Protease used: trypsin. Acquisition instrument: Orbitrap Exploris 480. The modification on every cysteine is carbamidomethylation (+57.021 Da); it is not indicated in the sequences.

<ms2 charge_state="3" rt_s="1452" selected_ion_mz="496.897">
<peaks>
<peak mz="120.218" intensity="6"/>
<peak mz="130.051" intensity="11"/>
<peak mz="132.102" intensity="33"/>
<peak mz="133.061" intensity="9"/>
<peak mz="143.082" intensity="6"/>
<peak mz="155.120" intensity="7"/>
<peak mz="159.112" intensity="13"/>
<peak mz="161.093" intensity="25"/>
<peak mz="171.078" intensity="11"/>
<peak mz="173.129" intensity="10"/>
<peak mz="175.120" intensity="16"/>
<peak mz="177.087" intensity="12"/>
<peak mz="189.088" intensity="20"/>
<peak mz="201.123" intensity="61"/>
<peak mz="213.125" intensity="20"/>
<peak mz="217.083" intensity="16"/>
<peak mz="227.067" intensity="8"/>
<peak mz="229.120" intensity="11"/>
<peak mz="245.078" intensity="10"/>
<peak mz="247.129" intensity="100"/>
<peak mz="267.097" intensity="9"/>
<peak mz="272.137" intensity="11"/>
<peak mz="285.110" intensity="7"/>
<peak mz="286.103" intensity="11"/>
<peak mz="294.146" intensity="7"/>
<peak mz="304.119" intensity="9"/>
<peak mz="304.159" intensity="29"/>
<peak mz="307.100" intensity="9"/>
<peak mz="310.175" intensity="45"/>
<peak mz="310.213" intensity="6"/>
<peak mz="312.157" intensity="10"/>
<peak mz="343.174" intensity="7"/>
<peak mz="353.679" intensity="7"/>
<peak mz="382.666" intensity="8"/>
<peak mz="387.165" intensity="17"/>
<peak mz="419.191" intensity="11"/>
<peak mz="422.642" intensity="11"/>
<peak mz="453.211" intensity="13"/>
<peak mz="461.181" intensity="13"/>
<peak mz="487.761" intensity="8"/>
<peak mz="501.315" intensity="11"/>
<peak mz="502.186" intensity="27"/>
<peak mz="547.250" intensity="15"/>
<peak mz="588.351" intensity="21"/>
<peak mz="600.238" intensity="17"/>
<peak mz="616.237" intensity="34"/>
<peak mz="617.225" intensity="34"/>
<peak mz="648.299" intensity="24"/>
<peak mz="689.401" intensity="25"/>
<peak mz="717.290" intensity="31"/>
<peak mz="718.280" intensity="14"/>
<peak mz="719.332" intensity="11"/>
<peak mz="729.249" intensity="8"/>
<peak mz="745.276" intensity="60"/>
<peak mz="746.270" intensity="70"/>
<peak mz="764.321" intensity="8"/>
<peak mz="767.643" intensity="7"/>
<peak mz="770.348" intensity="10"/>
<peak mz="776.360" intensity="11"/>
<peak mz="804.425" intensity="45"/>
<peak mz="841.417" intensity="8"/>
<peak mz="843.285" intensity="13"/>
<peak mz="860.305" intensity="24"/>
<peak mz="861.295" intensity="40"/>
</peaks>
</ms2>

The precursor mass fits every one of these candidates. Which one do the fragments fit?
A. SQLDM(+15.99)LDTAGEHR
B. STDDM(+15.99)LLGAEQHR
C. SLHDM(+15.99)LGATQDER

C

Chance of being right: 0.99
Marked peaks: a2 173.129, y1 175.120, b2 201.123, y2 304.159, y3 419.191, b4 453.211, y4 547.250, b5 600.238, y5 648.299, y6 719.332, b7 770.348, y7 776.360